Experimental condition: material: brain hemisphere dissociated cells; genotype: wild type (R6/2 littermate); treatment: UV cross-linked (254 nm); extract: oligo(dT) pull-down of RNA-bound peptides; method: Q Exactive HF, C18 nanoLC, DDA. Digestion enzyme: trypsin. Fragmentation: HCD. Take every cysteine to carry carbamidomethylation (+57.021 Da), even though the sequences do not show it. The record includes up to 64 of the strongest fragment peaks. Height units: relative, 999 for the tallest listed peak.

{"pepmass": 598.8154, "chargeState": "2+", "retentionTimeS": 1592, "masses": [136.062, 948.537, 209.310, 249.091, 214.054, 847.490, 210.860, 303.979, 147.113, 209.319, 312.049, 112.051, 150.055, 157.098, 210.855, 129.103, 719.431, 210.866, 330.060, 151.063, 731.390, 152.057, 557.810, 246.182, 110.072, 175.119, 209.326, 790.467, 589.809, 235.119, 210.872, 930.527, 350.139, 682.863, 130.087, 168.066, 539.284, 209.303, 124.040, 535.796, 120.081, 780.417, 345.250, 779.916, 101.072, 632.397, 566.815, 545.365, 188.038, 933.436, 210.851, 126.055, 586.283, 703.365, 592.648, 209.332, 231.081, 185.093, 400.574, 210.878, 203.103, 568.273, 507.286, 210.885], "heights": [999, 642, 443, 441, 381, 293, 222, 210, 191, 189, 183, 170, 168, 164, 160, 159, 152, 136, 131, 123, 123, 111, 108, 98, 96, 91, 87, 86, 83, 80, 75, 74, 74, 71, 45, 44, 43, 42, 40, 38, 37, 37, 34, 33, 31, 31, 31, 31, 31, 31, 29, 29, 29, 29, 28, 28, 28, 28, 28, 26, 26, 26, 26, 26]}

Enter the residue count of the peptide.
Its length is 12 residues.

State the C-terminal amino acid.
Lysine, K.

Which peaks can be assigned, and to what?
147.11 = y1 +K; 246.18 = y2 +V; 345.25 = y3 +V; 545.37 = y5 +SL; 632.40 = y6 +S; 719.43 = y7 +S; 790.47 = y8 +A; 847.49 = y9 +G; 948.54 = y10 +T; 249.09 = b2 +TM[Oxidation]; 350.14 = b3 +T; 129.10 = y1-H2O; 130.09 = y1-NH3; 930.53 = y10-H2O; 539.28 = y11-H2O²⁺; 185.09 = b2-CH4SO; 231.08 = b2-H2O; 933.44 = b10-H2O; 566.82 = prec-CH4SO²⁺; 589.81 = prec-H2O²⁺

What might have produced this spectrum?
TM[Oxidation]TGASSSLVVK [99%]

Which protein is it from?
CUGBP Elav-like family member 6 (Celf6, Q7TN33), residues 199 to 210.

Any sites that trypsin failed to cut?
No.